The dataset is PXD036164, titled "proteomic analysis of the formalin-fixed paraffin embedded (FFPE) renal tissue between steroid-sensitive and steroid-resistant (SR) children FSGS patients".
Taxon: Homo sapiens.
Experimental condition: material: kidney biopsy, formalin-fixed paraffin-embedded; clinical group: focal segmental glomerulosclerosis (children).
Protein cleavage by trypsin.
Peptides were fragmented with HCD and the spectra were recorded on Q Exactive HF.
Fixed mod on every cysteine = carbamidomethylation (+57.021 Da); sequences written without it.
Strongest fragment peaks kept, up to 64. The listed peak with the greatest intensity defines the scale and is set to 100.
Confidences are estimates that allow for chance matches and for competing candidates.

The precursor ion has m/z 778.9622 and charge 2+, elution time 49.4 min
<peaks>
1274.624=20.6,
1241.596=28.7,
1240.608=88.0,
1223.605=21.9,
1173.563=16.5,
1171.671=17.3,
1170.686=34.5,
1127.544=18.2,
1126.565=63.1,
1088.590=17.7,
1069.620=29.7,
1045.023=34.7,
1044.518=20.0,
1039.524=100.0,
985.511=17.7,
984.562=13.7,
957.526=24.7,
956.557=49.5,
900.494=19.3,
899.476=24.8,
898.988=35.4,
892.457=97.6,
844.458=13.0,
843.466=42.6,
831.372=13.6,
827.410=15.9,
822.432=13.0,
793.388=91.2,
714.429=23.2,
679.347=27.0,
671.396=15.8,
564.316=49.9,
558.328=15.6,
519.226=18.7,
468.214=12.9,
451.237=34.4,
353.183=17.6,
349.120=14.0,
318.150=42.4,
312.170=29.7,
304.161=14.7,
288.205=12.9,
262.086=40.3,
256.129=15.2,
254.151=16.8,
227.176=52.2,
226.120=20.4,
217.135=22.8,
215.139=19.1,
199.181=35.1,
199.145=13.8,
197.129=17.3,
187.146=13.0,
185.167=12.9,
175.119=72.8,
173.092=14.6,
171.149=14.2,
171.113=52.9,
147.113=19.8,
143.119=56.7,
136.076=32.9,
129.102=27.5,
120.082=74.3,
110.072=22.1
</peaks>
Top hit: TATLTLLEQQGLIR 90%
Modified residues: none | Formula: C68H121N19O22 | Mass error: +10.6 ppm | Share of listed intensity explained: 15% | Bond coverage: 8 of 13 | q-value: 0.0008 | Organism: Homo sapiens
Fragment assignments: {"175.119": "y1+", "288.205": "y2+", "956.557": "y8+", "1069.620": "y9+", "1170.686": "y10+", "173.092": "b2+", "714.429": "b7+", "843.466": "b8+", "256.129": "b3-H2O+"}